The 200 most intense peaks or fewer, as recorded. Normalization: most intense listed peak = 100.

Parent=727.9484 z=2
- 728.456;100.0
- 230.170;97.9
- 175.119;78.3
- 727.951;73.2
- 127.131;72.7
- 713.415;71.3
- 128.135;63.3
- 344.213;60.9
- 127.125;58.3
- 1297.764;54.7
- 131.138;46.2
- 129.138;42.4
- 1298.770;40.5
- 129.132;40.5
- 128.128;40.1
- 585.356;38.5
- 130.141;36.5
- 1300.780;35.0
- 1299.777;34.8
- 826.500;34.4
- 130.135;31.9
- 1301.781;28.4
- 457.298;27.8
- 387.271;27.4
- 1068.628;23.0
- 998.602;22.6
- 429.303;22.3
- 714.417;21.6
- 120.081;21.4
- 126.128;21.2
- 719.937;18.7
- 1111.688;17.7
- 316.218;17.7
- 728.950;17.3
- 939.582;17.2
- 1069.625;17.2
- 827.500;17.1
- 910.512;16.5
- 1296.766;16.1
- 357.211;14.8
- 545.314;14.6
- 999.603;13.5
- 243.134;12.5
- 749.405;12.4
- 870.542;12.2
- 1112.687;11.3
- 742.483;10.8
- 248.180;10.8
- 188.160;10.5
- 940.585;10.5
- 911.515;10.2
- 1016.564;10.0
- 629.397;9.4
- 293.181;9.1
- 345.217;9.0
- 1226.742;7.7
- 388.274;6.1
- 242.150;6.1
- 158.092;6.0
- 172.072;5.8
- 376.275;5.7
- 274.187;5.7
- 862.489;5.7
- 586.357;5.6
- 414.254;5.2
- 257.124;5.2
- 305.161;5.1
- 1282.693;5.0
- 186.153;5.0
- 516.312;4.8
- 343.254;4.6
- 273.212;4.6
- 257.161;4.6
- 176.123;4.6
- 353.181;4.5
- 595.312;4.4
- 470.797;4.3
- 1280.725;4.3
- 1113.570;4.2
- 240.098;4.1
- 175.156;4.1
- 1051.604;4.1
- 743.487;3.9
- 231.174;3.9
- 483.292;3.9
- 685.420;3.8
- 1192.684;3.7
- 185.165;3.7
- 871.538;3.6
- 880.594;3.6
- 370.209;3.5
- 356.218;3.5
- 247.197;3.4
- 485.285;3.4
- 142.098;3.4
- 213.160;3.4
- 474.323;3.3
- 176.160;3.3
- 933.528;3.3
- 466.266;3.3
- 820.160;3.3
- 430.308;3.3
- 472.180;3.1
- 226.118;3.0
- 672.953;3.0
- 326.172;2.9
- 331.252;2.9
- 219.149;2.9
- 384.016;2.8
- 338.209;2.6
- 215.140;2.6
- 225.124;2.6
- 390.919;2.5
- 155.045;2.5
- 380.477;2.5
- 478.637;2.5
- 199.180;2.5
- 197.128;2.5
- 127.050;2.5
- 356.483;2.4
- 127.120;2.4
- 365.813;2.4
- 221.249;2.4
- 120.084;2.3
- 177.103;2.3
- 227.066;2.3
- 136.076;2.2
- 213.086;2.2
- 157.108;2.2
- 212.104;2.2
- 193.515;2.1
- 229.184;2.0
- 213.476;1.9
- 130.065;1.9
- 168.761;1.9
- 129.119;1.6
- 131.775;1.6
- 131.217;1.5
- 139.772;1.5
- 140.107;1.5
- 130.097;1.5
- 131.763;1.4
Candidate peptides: {"(+229.16)-NIQQLIELVR": "99%"}
Precursor error: +0.2 ppm
Share of listed intensity explained: 71%
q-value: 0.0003
Order taken from the database: none
Peak identities: 126.128 reporter, 127.120 reporter, 127.125 reporter, 127.131 reporter, 128.128 reporter, 128.135 reporter, 129.132 reporter, 129.138 reporter, 130.135 reporter, 130.141 reporter, 131.138 reporter, 157.108 y1-H2O, 158.092 y1-NH3, 175.119 y1, 176.123 y1 isotope, 185.165 internal LV-CO, 213.160 internal LV, 215.140 internal IE-CO, 225.124 internal IE-H2O, 230.170 tag ion, 231.174 tag ion isotope, 242.150 internal IQ, 243.134 internal IE, 257.124 internal QQ, 257.161 y2-NH3, 274.187 y2, 316.218 a1, 338.209 internal LIE-H2O, 344.213 b1, 345.217 b1 isotope, 356.218 internal LIE, 370.209 internal IQQ, 387.271 y3, 388.274 y3 isotope, 429.303 a2, 430.308 a2 isotope, 457.298 b2, 483.292 internal IQQL, 516.312 y4, 585.356 b3, 586.357 b3 isotope, 629.397 y5, 685.420 a4, 713.415 b4, 714.417 b4 isotope, 727.951 parent 2+, 728.456 parent 2+ isotope, 742.483 y6, 743.487 y6 isotope, 826.500 b5, 827.500 b5 isotope, 870.542 y7, 871.538 y7 isotope, 939.582 b6, 940.585 b6 isotope, 998.602 y8, 999.603 y8 isotope, 1051.604 b7-NH3, 1068.628 b7, 1069.625 b7 isotope, 1111.688 y9, 1112.687 y9 isotope

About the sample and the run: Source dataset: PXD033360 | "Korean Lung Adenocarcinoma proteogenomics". Origin (species): Homo sapiens. The sample: material: lung tissue; clinical group: never-smoker lung adenocarcinoma without EGFR or ALK alteration; extract: tryptic peptides, high-pH reversed-phase fraction, global proteome; fraction: 22. Enzymatic digestion was performed using trypsin. Fragmentation by HCD; spectra measured on Q Exactive.